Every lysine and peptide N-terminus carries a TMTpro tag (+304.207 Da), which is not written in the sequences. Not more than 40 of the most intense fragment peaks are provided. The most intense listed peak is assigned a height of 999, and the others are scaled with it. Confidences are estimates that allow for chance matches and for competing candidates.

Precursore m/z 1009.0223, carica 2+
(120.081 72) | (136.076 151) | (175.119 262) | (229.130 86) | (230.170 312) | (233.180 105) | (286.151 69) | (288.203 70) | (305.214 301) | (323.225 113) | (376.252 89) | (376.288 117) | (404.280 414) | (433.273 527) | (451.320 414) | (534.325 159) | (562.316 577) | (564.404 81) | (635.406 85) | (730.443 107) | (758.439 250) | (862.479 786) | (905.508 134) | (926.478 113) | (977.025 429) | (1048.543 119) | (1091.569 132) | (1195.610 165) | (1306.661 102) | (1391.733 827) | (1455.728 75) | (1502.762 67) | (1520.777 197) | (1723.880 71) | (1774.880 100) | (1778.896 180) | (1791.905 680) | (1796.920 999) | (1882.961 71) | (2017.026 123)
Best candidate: QEPVFADTNIYM[Oxidation]LR [99%]
Chemical formula: C84[13C]7H142N20[15N]2O27S; Monoisotopic mass: 2016.0311 Da; Precursor mass error: -0.5 ppm; Matched intensity: 57%; Cleavages seen: 8 of 13; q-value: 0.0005; Species: Homo sapiens; Residues whose order the peaks leave open: P3-V4, A6-D7, T8-N9, I10-M12
Assignments:
175.119 y1+
288.203 y2+
926.478 y7+
1455.728 y12+
433.273 b1+
562.316 b2+
758.439 b4+
905.508 b5+
1091.569 b7+
1306.661 b9+
862.479 y7-CH4SO+
1048.543 y9-CH4SO+
1195.610 y10-CH4SO+
1391.733 y12-CH4SO+
1520.777 y13-CH4SO+
534.325 a2+
730.443 a4+
977.025 p-CH4SO++
120.081 immonium F
136.076 immonium Y
305.214 cleaved tag

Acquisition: Sampled organism(s): Homo sapiens. Proteolytic enzyme: trypsin. MS instrument: Q Exactive HF-X. The software merged each recognised isotope cluster into one peak at charge 1.